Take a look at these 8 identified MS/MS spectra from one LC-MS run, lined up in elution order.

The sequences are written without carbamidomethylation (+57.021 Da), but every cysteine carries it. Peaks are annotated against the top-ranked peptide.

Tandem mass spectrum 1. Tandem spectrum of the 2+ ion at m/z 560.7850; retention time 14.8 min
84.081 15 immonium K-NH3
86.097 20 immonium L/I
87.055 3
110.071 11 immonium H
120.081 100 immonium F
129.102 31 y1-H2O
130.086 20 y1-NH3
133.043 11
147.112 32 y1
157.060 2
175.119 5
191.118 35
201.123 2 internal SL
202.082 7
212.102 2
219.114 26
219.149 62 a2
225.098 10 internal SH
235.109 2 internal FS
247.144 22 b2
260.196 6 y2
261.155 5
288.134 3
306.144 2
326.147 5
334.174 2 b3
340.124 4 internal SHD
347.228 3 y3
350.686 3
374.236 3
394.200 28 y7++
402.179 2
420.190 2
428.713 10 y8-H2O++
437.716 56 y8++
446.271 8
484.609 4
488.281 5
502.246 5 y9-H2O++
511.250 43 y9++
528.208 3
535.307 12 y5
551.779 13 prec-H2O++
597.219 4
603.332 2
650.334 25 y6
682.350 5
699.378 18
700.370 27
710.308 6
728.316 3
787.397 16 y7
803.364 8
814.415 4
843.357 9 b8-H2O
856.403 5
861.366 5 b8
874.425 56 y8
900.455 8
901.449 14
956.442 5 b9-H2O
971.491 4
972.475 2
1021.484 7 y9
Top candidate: VFSHDSTSLK - 99%
Calculated mass: 1119.5560 Da; Precursor error: -0.5 ppm; Bonds covered: 8 of 9; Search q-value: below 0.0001; Order taken from the database: S6-T7

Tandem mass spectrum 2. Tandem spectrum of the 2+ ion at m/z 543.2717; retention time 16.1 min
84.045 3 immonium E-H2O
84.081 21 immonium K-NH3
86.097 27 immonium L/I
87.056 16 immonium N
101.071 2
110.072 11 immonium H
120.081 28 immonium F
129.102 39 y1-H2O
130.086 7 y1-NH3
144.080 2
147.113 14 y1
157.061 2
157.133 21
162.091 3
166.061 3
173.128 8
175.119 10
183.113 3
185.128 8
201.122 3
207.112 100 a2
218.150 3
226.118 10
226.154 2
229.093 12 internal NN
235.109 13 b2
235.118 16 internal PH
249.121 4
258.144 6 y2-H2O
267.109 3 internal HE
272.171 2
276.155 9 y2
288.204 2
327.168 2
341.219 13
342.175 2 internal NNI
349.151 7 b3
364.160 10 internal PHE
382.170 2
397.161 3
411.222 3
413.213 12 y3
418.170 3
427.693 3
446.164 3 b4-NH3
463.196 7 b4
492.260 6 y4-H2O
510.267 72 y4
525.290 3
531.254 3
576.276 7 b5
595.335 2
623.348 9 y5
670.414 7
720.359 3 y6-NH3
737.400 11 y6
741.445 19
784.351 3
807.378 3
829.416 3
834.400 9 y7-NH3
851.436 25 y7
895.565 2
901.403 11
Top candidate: SFNNIPHEK - 99%
Calculated mass: 1084.5302 Da; Precursor error: -1.2 ppm; Bonds covered: 7 of 8; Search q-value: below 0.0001; Order taken from the database: S1-F2

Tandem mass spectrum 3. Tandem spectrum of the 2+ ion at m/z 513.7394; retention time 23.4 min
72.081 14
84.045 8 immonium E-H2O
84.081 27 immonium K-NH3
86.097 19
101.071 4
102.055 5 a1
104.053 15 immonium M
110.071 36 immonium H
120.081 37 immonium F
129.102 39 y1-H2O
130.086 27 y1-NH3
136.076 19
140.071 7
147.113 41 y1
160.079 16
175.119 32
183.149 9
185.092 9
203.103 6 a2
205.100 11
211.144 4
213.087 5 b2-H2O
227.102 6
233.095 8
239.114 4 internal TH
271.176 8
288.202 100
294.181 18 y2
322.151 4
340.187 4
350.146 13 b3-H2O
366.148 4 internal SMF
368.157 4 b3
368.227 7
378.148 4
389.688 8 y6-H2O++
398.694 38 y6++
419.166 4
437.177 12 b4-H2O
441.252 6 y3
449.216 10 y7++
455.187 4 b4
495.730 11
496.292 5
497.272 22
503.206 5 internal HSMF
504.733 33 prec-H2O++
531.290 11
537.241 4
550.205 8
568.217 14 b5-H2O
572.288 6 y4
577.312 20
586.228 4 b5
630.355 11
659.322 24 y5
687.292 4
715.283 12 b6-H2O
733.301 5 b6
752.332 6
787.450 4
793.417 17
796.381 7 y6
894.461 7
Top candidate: ETHSMFFK - 99%
Calculated mass: 1025.4641 Da; Precursor error: +0.2 ppm; Bonds covered: 7 of 7; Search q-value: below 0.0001; Order taken from the database: none

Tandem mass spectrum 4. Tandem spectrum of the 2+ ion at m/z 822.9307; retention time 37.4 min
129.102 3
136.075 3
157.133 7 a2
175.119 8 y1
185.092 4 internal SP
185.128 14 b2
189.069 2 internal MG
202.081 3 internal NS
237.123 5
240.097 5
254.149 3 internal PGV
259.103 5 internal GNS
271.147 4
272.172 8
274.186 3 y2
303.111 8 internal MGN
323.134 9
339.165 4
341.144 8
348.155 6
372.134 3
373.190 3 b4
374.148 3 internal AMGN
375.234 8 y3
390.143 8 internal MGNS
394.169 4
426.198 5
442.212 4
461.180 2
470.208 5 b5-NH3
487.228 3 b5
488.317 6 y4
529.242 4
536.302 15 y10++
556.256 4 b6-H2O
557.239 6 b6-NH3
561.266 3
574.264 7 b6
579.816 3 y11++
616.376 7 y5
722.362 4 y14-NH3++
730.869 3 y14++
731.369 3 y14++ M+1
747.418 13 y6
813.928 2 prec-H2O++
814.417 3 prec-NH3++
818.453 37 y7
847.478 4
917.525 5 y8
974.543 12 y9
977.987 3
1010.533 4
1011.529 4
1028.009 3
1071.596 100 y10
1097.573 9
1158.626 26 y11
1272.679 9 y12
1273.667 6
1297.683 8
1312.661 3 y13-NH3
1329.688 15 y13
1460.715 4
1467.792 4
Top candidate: LAMGNSPGVAMQLTVR - 99%
Calculated mass: 1643.8487 Da; Precursor error: -1.1 ppm; Bonds covered: 14 of 15; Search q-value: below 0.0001; Order taken from the database: L1-A2

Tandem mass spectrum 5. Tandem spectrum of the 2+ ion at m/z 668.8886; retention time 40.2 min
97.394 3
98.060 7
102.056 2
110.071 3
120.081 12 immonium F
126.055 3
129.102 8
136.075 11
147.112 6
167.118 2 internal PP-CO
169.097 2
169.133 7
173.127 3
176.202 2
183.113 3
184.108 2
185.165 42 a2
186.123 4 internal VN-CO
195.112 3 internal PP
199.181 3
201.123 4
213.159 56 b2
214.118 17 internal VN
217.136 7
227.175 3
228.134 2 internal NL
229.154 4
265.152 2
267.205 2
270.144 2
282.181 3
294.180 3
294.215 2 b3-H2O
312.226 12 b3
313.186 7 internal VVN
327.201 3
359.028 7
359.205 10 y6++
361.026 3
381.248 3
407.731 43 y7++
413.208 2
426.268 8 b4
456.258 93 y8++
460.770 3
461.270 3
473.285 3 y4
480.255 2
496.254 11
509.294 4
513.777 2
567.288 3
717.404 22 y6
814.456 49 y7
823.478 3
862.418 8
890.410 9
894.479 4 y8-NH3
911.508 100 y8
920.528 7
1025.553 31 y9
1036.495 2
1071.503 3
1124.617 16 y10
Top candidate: IVVNPPPFANLR - 99%
Calculated mass: 1335.7663 Da; Precursor error: -2.7 ppm; Bonds covered: 6 of 11; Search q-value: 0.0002; Order taken from the database: I1-V2, P7-F8, A9-R12

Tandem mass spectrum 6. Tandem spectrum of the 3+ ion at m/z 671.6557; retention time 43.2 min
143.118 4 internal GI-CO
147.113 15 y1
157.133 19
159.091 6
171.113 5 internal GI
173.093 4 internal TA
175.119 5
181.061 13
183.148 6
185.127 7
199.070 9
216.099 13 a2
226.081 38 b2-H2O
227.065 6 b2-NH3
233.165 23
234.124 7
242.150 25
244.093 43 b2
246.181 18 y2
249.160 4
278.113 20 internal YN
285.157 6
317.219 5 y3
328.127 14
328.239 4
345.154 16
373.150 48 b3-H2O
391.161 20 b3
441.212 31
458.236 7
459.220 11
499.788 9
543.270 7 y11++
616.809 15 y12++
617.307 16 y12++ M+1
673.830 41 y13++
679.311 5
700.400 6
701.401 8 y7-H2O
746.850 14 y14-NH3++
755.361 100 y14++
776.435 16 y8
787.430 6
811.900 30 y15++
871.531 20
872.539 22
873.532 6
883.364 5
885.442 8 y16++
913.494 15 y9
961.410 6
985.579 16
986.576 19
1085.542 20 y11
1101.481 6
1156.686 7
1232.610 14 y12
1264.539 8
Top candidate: ENFIYNFGDHGGIMTAVK - 99%
Calculated mass: 2011.9462 Da; Precursor error: -0.5 ppm; Bonds covered: 11 of 17; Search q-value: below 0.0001; Order taken from the database: E1-N2, G8-D9, G11-T15

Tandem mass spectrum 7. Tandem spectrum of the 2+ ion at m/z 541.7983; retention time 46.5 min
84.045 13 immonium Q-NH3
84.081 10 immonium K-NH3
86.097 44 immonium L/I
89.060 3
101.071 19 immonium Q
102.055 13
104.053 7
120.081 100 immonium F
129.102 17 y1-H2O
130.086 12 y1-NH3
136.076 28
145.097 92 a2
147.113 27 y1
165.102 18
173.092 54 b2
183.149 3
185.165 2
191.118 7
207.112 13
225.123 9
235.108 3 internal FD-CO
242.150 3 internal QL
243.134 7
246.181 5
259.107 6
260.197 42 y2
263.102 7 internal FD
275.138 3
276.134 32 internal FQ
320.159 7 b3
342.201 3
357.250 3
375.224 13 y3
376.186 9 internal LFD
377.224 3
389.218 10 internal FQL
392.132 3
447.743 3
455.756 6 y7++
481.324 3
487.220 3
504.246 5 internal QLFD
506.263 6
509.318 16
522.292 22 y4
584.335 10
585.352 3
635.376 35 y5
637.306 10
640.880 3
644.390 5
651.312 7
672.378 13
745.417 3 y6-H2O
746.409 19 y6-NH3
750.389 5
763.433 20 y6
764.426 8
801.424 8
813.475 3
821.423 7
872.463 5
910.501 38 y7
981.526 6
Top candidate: TAFQLFDIK - 99%
Calculated mass: 1081.5808 Da; Precursor error: +1.2 ppm; Bonds covered: 7 of 8; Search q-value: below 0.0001; Order taken from the database: T1-A2

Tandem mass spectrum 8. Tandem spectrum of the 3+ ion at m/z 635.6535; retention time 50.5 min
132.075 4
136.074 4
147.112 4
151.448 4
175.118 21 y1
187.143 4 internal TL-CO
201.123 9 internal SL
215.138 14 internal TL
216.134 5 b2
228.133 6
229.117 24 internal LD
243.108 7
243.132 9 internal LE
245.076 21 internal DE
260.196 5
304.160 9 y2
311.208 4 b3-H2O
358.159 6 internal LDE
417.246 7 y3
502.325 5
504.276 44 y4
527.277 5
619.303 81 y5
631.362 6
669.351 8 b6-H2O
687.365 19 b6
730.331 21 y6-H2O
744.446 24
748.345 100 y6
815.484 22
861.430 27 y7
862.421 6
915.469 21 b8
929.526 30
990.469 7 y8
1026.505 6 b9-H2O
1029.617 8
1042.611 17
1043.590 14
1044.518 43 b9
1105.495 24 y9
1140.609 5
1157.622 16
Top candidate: SKLEQTLDELEDSLER - 99%
Calculated mass: 1903.9375 Da; Precursor error: +0.6 ppm; Bonds covered: 11 of 15; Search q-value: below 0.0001; Order taken from the database: S1-K2, L3-T6

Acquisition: Taxonomy: Nezara viridula. Recorded for this sample: material: salivary glands; sex and stage: mature female; extract: soluble protein extract, trypsin digest. Peptides were produced with trypsin as the protease. Instrument: Q Exactive Plus.